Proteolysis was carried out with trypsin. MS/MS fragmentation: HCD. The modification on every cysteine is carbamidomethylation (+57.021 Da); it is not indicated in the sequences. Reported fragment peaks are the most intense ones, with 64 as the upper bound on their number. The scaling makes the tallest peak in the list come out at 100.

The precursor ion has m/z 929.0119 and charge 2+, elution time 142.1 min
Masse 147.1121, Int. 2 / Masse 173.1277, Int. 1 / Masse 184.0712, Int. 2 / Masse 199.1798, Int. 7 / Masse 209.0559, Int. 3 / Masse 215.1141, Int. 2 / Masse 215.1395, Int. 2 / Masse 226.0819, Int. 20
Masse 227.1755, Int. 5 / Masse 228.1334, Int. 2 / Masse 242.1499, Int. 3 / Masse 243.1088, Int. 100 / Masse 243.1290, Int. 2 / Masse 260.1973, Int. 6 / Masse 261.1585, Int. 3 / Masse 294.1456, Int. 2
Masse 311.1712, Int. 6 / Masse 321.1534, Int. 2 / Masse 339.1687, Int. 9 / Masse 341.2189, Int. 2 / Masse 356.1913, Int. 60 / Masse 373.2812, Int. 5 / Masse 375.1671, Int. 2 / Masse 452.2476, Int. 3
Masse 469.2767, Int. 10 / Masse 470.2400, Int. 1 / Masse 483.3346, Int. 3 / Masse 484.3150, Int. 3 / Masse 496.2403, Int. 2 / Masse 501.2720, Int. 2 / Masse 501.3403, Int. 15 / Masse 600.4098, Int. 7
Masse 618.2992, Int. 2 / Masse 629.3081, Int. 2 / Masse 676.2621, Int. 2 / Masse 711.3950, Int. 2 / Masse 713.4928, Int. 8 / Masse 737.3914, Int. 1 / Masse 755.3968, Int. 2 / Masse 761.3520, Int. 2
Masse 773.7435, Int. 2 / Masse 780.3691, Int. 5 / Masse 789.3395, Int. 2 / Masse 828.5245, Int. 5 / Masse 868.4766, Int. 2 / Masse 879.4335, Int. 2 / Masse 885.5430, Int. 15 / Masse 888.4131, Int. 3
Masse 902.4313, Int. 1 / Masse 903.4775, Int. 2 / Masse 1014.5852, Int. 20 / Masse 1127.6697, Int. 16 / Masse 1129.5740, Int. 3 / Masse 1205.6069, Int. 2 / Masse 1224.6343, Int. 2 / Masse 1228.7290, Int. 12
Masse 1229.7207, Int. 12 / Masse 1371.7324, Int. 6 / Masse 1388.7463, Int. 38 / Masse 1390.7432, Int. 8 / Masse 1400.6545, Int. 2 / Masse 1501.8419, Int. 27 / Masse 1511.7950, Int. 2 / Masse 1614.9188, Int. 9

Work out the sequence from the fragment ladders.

Precursor m/z 929.0119 at 2+ works out to 1856.009 Da neutral mass.

From a start of water plus a proton (19.018), the y ions read from the C-terminal end:
y1 147.1121: +128.0943 = K
y2 260.1973: +113.0852 = L/I
y3 373.2812: +113.0839 = L/I
y4 501.3403: +128.0591 = Q
y5 600.4098: +99.0695 = V
y6 713.4928: +113.0830 = L/I
y7 828.5245: +115.0317 = D
y8 885.5430: +57.0185 = G
y9 1014.5852: +129.0422 = E
y10 1127.6697: +113.0845 = L/I
y12 1388.7463: +261.0766 = a gap that could be C(+57.02) + T, or M(+15.99) + N
y13 1501.8419: +113.0956 = L/I
y14 1614.9188: +113.0769 = L/I
From the last y ion to the whole peptide (MH+): 242.10 = a gap that could be N + Q

Reading from the N-terminal end, the b series starts at a proton (1.007):
b2 243.1088: +242.1015 = a gap that could be N + Q
b3 356.1913: +113.0825 = L/I
b4 469.2767: +113.0854 = L/I
b5 629.3081: +160.0314 = C(+57.02)

Joining the ladders at b 629.3081 and y 1127.6697: 101.05 = T

From these steps alone: (242.1015 Da)LLCTLEGDLVQLLK. L = Leu or Ile.

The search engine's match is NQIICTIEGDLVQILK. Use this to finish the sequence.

242.1015 Da is NQ, whose residues add up to 242.102.
The whole peptide comes to 1856.008 Da, against 1856.009 measured.

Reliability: 99%
Labelled peaks: y1 147.11; II-CO internal 199.18; a2 215.11; TI internal 215.14; b2-NH3 226.08; II internal 227.18; VQ internal 228.13; QI internal 242.15; b2 243.11; y2 260.20; b3-NH3 339.17; LVQ internal 341.22; b3 356.19; y3 373.28; ICT internal 375.17; b4-NH3 452.25; b4 469.28; y4-NH3 484.32; y4 501.34; y5 600.41; b5 629.31; y6 713.49; y7 828.52; y8 885.54; y9 1014.59; y10 1127.67; y12-NH3 1371.73; y12 1388.75; y13 1501.84; y14 1614.92